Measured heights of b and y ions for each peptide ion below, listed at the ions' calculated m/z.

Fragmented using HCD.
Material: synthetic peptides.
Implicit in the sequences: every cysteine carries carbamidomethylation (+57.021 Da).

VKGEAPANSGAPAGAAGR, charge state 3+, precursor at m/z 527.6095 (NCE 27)
175.119,5 "y1"
228.171,14 "b2"
232.140,9 "y2"
291.666,9 "b6^2+"
300.167,1000 "y7^2+"
303.178,20 "y3"
327.184,3 "b7^2+"
335.685,36 "y8^2+"
374.215,18 "y4"
384.206,28 "b8^2+"
407.712,6 "y10^2+"
414.235,4 "b4"
427.722,41 "b9^2+"
431.236,208 "y5"
456.233,84 "b10^2+"
464.733,3 "y11^2+"
485.272,50 "b5"
491.751,83 "b11^2+"
502.273,147 "y6"
540.278,17 "b12^2+"
548.778,23 "y13^2+"
575.796,8 "b13^2+"
584.297,10 "y14^2+"
599.326,855 "y7"
639.826,4 "b15^2+"
653.362,51 "b7"
670.363,43 "y8"
727.385,67 "y9"
767.405,40 "b8"
814.417,38 "y10"
854.437,17 "b9"
911.458,98 "b10"
928.460,7 "y11"
982.495,234 "b11"
999.497,3 "y12"

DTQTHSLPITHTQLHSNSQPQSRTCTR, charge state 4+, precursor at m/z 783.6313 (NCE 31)
175.119,26 "y1"
217.082,37 "b2"
345.140,30 "b3"
446.188,75 "b4"
503.248,35 "y8^2+"
520.243,43 "y13^3+"
537.245,41 "y4"
583.247,74 "b5"
610.794,26 "y10^2+"
616.307,32 "b11^2+"
634.306,75 "y16^3+"
666.831,68 "b12^2+"
667.815,106 "y11^2+"
670.279,77 "b6"
679.993,111 "y17^3+"
693.346,39 "y5"
711.331,211 "y12^2+"
713.675,106 "y18^3+"
730.860,88 "b13^2+"
751.370,46 "y19^3+"
779.861,1000 "y13^2+"
780.378,355 "y6"
783.363,698 "b7"
787.402,117 "b14^2+"
821.415,151 "y21^3+"
836.403,219 "y14^2+"
850.426,270 "y22^3+"
855.932,40 "b15^2+"
896.112,172 "y23^3+"
900.432,198 "y15^2+"
929.795,46 "y24^3+"
950.956,213 "y16^2+"
993.500,52 "b9"
1019.485,65 "y17^2+"
1070.009,47 "y18^2+"
1094.548,37 "b10"
1175.078,96 "y20^2+"
1231.607,29 "b11"
1231.620,29 "y21^2+"
1275.135,27 "y22^2+"

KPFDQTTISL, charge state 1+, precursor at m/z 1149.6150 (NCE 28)
226.155,34 "b2"
373.223,64 "b3"
488.250,195 "b4"
616.309,154 "b5"
662.372,36 "y6"
717.357,267 "b6"
777.399,14 "y7"
818.404,293 "b7"
924.467,24 "y8"
931.488,1000 "b8"
1018.520,363 "b9"
1021.520,102 "y9"

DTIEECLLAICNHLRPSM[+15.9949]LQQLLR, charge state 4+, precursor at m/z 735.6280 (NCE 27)
175.119,36 "y1"
217.082,568 "b2"
288.203,10 "y2"
330.166,213 "b3"
459.209,185 "b4"
588.251,73 "b5"
594.647,110 "y14^3+"
629.358,97 "y10^2+"
632.342,145 "y15^3+"
656.021,373 "y16^3+"
685.900,71 "y11^2+"
693.715,395 "y17^3+"
731.410,427 "y18^3+"
748.282,25 "b6"
754.430,43 "y12^2+"
784.754,596 "y19^3+"
811.451,90 "y13^2+"
827.768,709 "y20^3+"
870.782,1000 "y21^3+"
891.467,293 "y14^2+"
908.477,363 "y22^3+"
948.009,227 "y15^2+"
983.527,448 "y16^2+"
1040.069,232 "y17^2+"
1096.611,79 "y18^2+"
1101.609,44 "y9"
1176.627,42 "y19^2+"
1241.148,21 "y20^2+"

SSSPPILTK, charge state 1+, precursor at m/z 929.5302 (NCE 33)
147.113,41 "y1"
175.071,7 "b2"
248.160,59 "y2"
262.103,17 "b3"
359.156,58 "b4"
361.245,180 "y3"
456.209,113 "b5"
474.329,15 "y4"
569.293,147 "b6"
571.381,173 "y5"
668.434,1000 "y6"
682.377,135 "b7"
755.466,131 "y7"
783.425,46 "b8"
842.498,17 "y8"

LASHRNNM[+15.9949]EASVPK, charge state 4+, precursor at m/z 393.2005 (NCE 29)
147.113,159 "y1"
185.128,70 "b2"
244.166,1000 "y2"
314.152,93 "b8^3+"
343.234,45 "y3"
357.166,115 "b9^3+"
397.207,286 "b7^2+"
430.266,277 "y4"
462.558,86 "y12^3+"
470.725,388 "b8^2+"
486.237,188 "y13^3+"
501.303,93 "y5"
503.237,58 "y9^2+"
535.246,395 "b9^2+"
570.764,122 "b10^2+"
614.280,132 "b11^2+"

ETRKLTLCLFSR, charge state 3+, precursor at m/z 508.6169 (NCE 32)
175.119,97 "y1"
205.113,13 "y3^2+"
261.655,16 "y4^2+"
262.151,132 "y2"
314.692,61 "b5^2+"
341.671,86 "y5^2+"
365.216,30 "b6^2+"
387.199,47 "b3"
398.213,18 "y6^2+"
409.219,591 "y3"
421.758,50 "b7^2+"
501.774,34 "b8^2+"
505.279,18 "y8^2+"
515.294,85 "b4"
522.303,683 "y4"
558.316,17 "b9^2+"
628.378,113 "b5"
647.377,14 "y10^2+"
675.366,17 "b11^2+"
682.334,1000 "y5"
697.900,30 "y11^2+"
729.425,104 "b6"
795.418,199 "y6"
842.509,66 "b7"
896.466,86 "y7"
1002.540,9 "b8"
1009.550,10 "y8"

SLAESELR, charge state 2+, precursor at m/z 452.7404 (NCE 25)
175.119,16 "y1"
201.123,368 "b2"
272.160,76 "b3"
288.203,42 "y2"
317.164,1 "y5^2+"
352.682,23 "y6^2+"
401.203,17 "b4"
409.224,21 "y7^2+"
417.246,20 "y3"
488.235,2 "b5"
504.278,183 "y4"
633.320,236 "y5"
704.357,1000 "y6"
817.441,6 "y7"

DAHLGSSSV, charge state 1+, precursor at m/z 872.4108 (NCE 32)
324.130,1000 "b3"
437.214,249 "b4"
494.236,150 "b5"
549.288,44 "y6"
581.268,82 "b6"
686.347,138 "y7"
757.384,36 "y8"